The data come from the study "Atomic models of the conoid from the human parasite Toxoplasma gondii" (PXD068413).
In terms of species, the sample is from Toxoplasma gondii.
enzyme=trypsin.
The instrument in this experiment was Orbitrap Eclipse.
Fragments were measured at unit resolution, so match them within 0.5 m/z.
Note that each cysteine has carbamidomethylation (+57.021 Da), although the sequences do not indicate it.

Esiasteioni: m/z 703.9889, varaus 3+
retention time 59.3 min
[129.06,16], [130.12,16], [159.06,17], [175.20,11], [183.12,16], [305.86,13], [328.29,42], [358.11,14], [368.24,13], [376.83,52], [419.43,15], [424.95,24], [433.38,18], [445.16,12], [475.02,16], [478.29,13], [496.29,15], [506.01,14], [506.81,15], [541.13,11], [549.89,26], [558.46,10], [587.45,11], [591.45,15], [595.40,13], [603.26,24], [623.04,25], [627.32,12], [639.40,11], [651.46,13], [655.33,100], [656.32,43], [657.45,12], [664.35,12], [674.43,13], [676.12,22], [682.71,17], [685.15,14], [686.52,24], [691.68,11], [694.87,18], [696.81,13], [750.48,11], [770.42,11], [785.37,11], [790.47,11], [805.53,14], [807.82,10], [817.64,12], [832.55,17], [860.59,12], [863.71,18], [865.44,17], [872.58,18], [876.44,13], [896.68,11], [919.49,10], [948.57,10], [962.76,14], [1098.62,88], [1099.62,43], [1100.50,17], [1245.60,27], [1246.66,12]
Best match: M[Oxidation]HQQNPLM[Oxidation]PEYNVWYK, 0.99
Chemical formula: C95H136N24O27S2
Explained intensity: 48%
Bonds covered: 8 of 15
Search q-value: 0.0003
Protein match: Serine aminopeptidase S33 domain-containing protein (TGME49_286580, S8F5C0)
Protein positions: 351-366
Matched peaks:
imm W: 159.06
b5++: 328.29
b6++: 376.83
b7++: 433.38
y3-H2O+: 478.29
y3+: 496.29
b8++: 506.81
y8++: 549.89
y4+: 595.40
a5+: 627.32
b5+: 655.33
b5+ 13C: 656.32
y12++: 785.37
b13++: 807.82
b7+: 865.44
y6+: 872.58
y8+: 1098.62
y8+ 13C: 1099.62
y9+: 1245.60
y9+ 13C: 1246.66